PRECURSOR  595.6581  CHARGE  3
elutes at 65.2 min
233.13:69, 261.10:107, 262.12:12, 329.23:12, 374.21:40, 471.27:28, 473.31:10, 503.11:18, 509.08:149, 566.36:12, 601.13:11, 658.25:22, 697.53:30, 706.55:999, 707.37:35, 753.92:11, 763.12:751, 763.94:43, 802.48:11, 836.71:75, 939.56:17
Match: LFLPLYVHSLENPDK, 0.99
PTMs: none
Formula: C85H129N19O23
Calculated monoisotopic mass: 1783.9509 Da
Backbone bonds with an ion: 4 of 14
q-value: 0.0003
Species: Rattus norvegicus
Observed mass: 1783.952 Da
Assignments: a_2 233.13; b_2 261.10; b_3 374.21; b_4 471.27; y_13^3+ 509.08; y_11^2+ 658.25; y_12-18^2+ 697.53; y_12^2+ 706.55; y_13^2+ 763.12; y_14^2+ 836.71

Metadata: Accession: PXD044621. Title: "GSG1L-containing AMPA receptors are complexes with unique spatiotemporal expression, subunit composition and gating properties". The sample was sourced from Rattus norvegicus. Recorded for this sample: material: brain membranes; extract: affinity purified protein complexes, in-gel tryptic digest. Proteins were cut into peptides with trypsin. Instrument for these spectra: LTQ Orbitrap Elite. Low-resolution MS/MS; allow 0.5 m/z on fragment masses.